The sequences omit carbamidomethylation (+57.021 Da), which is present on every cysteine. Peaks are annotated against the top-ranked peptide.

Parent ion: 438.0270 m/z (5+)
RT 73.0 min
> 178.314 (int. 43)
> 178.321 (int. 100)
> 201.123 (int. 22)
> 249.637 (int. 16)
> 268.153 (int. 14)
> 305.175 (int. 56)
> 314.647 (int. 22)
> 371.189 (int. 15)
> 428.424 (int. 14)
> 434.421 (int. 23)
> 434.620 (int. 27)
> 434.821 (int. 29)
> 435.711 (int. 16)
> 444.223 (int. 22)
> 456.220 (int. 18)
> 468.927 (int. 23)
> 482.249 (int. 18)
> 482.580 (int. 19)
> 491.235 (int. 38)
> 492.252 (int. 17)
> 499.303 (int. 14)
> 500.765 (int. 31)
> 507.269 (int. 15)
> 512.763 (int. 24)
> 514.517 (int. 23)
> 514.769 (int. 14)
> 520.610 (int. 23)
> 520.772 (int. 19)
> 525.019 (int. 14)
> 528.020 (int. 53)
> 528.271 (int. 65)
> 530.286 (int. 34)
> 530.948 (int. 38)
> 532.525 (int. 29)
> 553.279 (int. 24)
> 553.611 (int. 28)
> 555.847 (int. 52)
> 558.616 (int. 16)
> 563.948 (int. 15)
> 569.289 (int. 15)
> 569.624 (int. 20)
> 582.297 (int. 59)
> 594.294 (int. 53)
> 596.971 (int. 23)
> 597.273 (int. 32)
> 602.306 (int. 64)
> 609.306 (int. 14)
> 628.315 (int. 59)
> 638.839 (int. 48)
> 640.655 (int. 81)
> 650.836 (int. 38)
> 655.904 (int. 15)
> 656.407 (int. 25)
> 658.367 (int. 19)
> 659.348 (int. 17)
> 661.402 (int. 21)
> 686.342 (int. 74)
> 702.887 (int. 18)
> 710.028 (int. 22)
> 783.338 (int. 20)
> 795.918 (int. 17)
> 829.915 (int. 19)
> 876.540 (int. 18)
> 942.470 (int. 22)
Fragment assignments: y4++ = 249.637, y9++ = 520.772, y10++ +Y = 602.306, y12+++ +EI = 482.580, y14+++ +DI = 558.616, z2+ +HK = 268.153, z4+ +VD = 482.249, z5+ +D = 597.273, z7+ +DA = 783.338, z8++ +K = 456.220, z9++ +L = 512.763, z10++ +Y = 594.294, z11++ +I = 650.836, z14+++ +DIE = 553.279, z16+++ +QP = 628.315, b5++ = 314.647, b6++ +I = 371.189, b7++ +E = 435.711, b8++ +I = 492.252, c2+ +MR = 305.175, c4+ +QP = 530.286, c7++ +DIE = 444.223, c8++ +I = 500.765, c9++ +Y = 582.297, c10++ +L = 638.839, c11++ +K = 702.887, c11+++ = 468.927, c12+++ +D = 507.269, c13++ +A = 795.918, c13+++ = 530.948, c14+++ +D = 569.289, c16+++ +VD = 640.655, c17+++ +H = 686.342, precursor-H2O^5 = 434.421, precursor-NH3^5 = 434.620, precursor-NH3^5 iso1 = 434.821, z14+++ iso1 = 553.611, c14+++ iso1 = 569.624
Peptide candidates:
1) MRQPDIEIYLKDADVDHK [90%]
PTMs: none
Elemental formula: C95H152N26O31S
Mass error: +6.8 ppm
Explained intensity: 61%
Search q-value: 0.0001
Observed mass: 2185.099 Da

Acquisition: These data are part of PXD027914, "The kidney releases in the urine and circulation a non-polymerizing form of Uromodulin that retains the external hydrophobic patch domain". Recorded for this sample: organism: Homo sapiens; method: Orbitrap Fusion Lumos, trypsin digest, EThcD. Proteins were subjected to digestion with trypsin. Which fragmentation method? EThcD.